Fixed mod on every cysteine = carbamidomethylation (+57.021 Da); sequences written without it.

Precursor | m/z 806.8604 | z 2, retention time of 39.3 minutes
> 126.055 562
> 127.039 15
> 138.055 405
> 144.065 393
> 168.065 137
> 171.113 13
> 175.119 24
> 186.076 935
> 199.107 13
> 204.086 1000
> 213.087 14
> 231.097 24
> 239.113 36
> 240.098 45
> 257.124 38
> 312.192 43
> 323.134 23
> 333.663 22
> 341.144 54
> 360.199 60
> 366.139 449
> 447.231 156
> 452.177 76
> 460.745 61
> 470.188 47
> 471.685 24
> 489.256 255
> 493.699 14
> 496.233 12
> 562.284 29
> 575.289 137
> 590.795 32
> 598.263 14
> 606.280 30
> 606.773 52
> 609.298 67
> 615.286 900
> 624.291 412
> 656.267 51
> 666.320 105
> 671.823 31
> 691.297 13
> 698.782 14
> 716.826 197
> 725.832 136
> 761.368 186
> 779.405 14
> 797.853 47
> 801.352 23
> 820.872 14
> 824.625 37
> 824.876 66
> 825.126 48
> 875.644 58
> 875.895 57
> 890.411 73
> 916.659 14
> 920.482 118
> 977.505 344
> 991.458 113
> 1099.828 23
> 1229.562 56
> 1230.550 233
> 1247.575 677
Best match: QQTEWQSGQR with O-linked sugar of composition HexNAc1Hex1 (+365.132 Da) (unlocalised)
Conf.: 90%
Neutral mass: 1611.706 Da
Peak labels: 204.09 [HexNAc oxonium] | 186.08 [HexNAc-H2O oxonium] | 1247.58 [Y0] | 366.14 [HexHexNAc oxonium] | 624.29 [Y0++] | 138.06 [HexNAc fragment oxonium] | 144.07 [HexNAc fragment oxonium] | 761.37 [y6] | 447.23 [y4] | 575.29 [y5] | 168.07 [HexNAc-2H2O oxonium] | 725.83 [Y1++] | 991.46 [y8] | 890.41 [y7] | 360.20 [y3] | 341.14 [b3-NH3] | 656.27 [b5-NH3] | 470.19 [b4-NH3] | 240.10 [b2-NH3] | 257.12 [b2] | 239.11 [b2-H2O] | 231.10 [internal TE] | 175.12 [y1] | 801.35 [b6] | 213.09 [internal TE-H2O] | 496.23 [y8++]

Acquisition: The sample was obtained from Homo sapiens. Sample conditions: material: serum; depletion: top 12 abundant proteins depleted; extract: Jacalin lectin enrichment (T/Tn glycopeptides), high-pH fractionated. The sample was digested using trypsin. Instrument used: Orbitrap Fusion. Fragmentation used: HCD.